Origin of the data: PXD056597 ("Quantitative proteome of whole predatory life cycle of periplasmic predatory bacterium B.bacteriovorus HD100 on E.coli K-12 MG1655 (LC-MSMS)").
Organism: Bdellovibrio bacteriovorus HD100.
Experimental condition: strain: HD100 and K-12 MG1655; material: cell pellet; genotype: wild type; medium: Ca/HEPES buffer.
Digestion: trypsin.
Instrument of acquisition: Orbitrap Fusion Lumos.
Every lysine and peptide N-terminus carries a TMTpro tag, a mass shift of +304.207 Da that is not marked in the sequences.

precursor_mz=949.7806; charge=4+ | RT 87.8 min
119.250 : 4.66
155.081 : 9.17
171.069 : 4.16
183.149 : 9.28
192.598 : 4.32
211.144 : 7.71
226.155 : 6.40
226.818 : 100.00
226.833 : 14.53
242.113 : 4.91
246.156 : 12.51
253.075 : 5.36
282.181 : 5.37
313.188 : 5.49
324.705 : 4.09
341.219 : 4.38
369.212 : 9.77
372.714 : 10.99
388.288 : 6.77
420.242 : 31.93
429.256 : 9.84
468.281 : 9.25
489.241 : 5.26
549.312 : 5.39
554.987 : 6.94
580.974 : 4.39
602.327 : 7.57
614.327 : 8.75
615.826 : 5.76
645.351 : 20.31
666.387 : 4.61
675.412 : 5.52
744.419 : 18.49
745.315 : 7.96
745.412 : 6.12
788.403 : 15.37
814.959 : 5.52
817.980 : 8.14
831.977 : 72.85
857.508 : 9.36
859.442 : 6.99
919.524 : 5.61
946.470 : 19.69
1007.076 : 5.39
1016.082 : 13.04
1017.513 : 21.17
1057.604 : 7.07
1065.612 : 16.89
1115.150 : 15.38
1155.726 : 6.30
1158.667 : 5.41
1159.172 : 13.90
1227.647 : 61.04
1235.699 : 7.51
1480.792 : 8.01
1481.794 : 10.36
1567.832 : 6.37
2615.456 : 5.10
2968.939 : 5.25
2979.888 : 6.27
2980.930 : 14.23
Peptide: DPQVLMNQKPGTLVVSPGVPLASAWIQDAR (near certain, 99%)
Mods: only the fixed ones; Elemental formula: C158[13C]14H281N41[15N]4O48S; Monoisotopic mass: 3795.1002 Da; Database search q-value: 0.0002; Species: Bdellovibrio bacteriovorus; Residues the ladder does not order: P2-Q3, M6-K9, P10-L13, P17-G18, P20-L21, Q27-D28, A29-R30
Assigned peaks: 246.16 -> y2, 489.24 -> y4, 602.33 -> y5, 788.40 -> y6, 859.44 -> y7, 946.47 -> y8, 1017.51 -> y9, 1227.65 -> y11, 614.33 -> y11++, 1480.79 -> y14, 1567.83 -> y15, 420.24 -> b1, 645.35 -> b3, 744.42 -> b4, 857.51 -> b5, 831.98 -> b9++, 1016.08 -> b13++, 1065.61 -> b14++, 1115.15 -> b15++, 1158.67 -> b16++, 1235.70 -> b18++, 1007.08 -> b13-H2O++, 155.08 -> internal-PG, 183.15 -> internal-PL-CO, 211.14 -> internal-PL, 242.11 -> internal-SPG, 282.18 -> internal-PLA, 341.22 -> internal-QVL, 369.21 -> internal-PGTL, 468.28 -> internal-PGTLV, 675.41 -> internal-NQK, 1159.17 -> b16++ 13C, 1481.79 -> y14 13C